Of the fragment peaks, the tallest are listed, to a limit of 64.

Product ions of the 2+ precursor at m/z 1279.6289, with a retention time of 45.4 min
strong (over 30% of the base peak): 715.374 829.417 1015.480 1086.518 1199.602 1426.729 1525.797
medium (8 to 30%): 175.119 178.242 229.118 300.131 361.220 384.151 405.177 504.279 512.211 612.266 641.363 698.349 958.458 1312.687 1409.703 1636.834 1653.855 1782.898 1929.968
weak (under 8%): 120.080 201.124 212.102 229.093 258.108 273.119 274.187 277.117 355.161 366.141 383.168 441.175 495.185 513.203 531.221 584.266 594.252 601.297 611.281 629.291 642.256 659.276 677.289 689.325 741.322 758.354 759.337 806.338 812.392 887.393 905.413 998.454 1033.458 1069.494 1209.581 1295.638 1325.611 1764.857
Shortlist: {"VETNGGAFEQVNLLAGENPNE(+14.02)SVR": "probable"}
Modifications: methylation on E21
Chemical formula: C108H172N32O40
Theoretical neutral mass: 2557.2409 Da
Precursor mass error: +0.9 ppm
Matched intensity: 85%
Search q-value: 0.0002
Peak identities: y1 175.12, y2 274.19, y3 361.22, y4 504.28, y6 715.37, y7 829.42, y8 958.46, y9 1015.48, y10 1086.52, y11 1199.60, y12 1312.69, y13 1426.73, y14 1525.80, y15 1653.86, y16 1782.90, y17 1929.97, b2 229.12, b7 629.29, b10 1033.46, y5-17 601.30, y6-17 698.35, y7-17 812.39, y9-17 998.45, y10-17 1069.49, y13-17 1409.70, y15-17 1636.83, b7-18 611.28, b7-17 612.27, b8-18 758.35, b8-17 759.34, b9-18 887.39, a2 201.12, NP internal 212.10, NGG internal 229.09, EQ internal 258.11, TNG internal 273.12, FE internal 277.12, NGGA internal 300.13, PNE(+14.02) internal 355.16, FEQ internal 405.18, imm F 120.08

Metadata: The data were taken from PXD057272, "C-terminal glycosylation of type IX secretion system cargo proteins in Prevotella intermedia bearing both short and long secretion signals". The sample was obtained from Prevotella intermedia ATCC 25611 = DSM 20706. Recorded for this sample: strain: ATCC 25611; medium: brain-heart infusion and tryptic soy broth with hemin, vitamin K and cysteine; time: 24 h growth. The enzyme used for digestion was trypsin. Instrument | Orbitrap Fusion Lumos.